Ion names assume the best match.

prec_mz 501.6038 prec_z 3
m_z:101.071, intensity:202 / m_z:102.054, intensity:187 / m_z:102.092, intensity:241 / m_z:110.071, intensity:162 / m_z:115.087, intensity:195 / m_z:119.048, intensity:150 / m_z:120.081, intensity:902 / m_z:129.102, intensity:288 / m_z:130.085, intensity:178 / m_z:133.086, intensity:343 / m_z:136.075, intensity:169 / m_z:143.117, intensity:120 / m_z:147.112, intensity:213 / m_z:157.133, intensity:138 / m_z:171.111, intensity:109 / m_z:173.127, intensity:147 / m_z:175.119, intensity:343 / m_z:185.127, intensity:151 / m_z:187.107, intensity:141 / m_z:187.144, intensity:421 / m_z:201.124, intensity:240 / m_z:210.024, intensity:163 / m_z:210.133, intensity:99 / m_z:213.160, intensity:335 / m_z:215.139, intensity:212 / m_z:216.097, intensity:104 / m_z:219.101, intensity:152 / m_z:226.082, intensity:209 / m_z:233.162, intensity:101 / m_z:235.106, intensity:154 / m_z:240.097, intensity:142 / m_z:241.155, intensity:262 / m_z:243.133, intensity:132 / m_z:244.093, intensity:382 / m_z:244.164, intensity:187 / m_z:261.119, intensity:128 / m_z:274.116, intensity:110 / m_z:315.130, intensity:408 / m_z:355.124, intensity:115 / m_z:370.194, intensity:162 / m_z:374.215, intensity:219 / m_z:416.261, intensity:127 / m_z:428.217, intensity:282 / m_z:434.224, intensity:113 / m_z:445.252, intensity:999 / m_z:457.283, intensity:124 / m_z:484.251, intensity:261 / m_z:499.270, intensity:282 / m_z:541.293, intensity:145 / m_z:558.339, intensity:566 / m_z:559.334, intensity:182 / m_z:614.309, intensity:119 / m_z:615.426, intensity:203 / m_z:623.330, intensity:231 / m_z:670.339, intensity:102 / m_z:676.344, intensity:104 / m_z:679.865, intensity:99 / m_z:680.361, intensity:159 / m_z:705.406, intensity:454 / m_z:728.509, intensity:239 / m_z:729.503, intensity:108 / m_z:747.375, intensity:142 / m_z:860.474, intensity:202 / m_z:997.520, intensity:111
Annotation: Imm-Q 101.071; Imm-E 102.054; Imm-F 120.081; y1 175.119; a2 216.097; b2-18 226.082; b2 244.093; b3 315.130; y3 374.215; b4 428.217; y4 445.252; b5 541.293; y5 558.339; b6 670.339; y6 705.406
Putative peptide: NEAILEQFIAQAR - firm
Chemical formula: C66H107N19O21
Matched intensity: 39%
Bonds covered: 10 of 12
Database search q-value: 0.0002
Stretches of unproven order: N1-E2, Q11-A12

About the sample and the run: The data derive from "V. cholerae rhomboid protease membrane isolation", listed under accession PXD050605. The sample under study is from Vibrio cholerae O1 biovar El Tor str. N16961. Experimental condition: strain: N16961; material: membrane fraction; fraction: gel band 10. Peptides were generated by digestion with trypsin. Instrument = Orbitrap Fusion Lumos.